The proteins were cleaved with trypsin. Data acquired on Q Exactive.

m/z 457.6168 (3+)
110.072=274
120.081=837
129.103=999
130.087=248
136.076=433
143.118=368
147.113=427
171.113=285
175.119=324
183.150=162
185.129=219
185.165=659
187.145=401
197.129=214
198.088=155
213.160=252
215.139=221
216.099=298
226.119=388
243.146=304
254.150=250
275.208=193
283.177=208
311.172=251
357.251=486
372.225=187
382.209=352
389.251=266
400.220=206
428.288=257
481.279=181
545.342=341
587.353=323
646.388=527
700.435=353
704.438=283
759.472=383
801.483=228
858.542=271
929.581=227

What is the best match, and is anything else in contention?
1) LGGTLAVLTGVNKK	99%

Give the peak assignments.
129.103 y1-H2O+
130.087 y1-NH3+
143.118 a2+
147.113 y1+
171.113 b2+
198.088 int GGT-H2O
216.099 int GGT
275.208 y2+
311.172 b4-H2O+
372.225 y3-NH3+
389.251 y3+
545.342 y5+
646.388 y6+
759.472 y7+
858.542 y8+
929.581 y9+

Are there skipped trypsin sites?
1 in total, after K13.